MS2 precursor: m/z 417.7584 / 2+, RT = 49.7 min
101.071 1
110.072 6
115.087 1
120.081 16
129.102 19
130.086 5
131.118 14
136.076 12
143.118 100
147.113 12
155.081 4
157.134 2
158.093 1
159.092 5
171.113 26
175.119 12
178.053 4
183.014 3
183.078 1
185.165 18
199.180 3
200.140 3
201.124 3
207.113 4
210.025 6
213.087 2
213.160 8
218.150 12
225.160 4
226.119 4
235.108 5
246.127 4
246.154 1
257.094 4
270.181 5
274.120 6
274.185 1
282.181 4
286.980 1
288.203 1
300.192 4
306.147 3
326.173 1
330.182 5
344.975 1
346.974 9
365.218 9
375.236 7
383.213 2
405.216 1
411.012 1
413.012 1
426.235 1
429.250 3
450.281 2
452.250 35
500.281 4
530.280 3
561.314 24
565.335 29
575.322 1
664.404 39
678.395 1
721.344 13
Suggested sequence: GIVISFAK (prob. 99%)
Mods: none; Formula: C40H67N9O10; Calculated monoisotopic mass: 833.5011 Da; Precursor error: +1.4 ppm; Share of listed intensity explained: 66%; Protein match: Peroxisomal bifunctional enzyme (EHHADH, A0ABI8A615); Position in protein: 394-401; Measured neutral mass: 833.502 Da
Labelled peaks: 147.11 y1 | 218.15 y2 | 365.22 y3 | 452.25 y4 | 565.34 y5 | 664.40 y6 | 171.11 b2 | 270.18 b3 | 129.10 y1-H2O | 130.09 y1-NH3 | 200.14 y2-H2O | 201.12 y2-NH3 | 143.12 a2 | 185.17 internal IV-CO | 207.11 internal SF-CO | 213.16 internal IV | 235.11 internal SF | 282.18 internal VIS-H2O | 300.19 internal VIS | 306.15 internal SFA | 120.08 imm. F

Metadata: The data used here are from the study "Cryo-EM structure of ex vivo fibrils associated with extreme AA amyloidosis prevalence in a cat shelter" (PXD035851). The specimen is from Felis catus. Recorded for this sample: strain: domestic short hair; material: kidney; health: AA amyloidosis with renal failure; setting: animal shelter. Digestion enzyme: trypsin. The measurements used Q Exactive as the mass spectrometer and HCD for fragmentation.